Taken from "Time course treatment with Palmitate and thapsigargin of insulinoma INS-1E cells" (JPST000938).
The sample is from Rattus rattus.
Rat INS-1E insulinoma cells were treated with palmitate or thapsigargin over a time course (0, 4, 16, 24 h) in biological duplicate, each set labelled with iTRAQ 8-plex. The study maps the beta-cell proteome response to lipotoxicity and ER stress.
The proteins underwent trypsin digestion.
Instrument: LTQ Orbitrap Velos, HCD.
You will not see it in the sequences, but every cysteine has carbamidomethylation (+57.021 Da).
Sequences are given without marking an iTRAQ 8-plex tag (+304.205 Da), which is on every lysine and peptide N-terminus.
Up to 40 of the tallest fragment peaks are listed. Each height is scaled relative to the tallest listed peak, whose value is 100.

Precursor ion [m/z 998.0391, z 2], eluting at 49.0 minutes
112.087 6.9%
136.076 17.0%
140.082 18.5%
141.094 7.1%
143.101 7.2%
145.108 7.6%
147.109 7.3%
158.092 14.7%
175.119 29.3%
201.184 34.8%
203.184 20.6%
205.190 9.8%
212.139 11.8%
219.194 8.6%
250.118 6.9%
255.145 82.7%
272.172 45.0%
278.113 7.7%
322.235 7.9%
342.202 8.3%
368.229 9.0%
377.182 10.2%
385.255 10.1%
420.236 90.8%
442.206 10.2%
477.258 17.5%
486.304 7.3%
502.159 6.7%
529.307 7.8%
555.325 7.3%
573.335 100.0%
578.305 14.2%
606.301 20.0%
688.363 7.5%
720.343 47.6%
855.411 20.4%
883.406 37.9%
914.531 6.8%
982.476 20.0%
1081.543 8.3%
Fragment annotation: y1 +R (175.119); y2 +P (272.172); y3 +L (385.255); y4 +T (486.304); y5 +S (573.335); y6 +D (688.363); y8 +LL (914.531); b1 +D (420.236); b2 +G (477.258); b3 +E (606.301); b4 +N (720.343); b5 +Y (883.406); b6 +V (982.476); b7 +V (1081.543); y1-NH3 (158.092); y2-NH3 (255.145); y3-NH3 (368.229); y5-H2O (555.325); a3 (578.305); a5 (855.411); internal NY-CO (250.118); internal NY (278.113); internal LLD (342.202); internal NYV (377.182); imm(R-NH3) (112.087); imm(Y) (136.076)
Proposed sequence: DGENYVVLLDSTLPR
ID confidence: 99%
Modified residues: only the fixed ones | Molecular formula: C81[13C]7H143N22[15N]O29 | Explained intensity: 80% | Bonds covered: 13 of 14 | From protein: Nodal modulator 1 (Nomo1, D3ZSA9) | Protein positions: 1098-1112 | Order taken from the database: none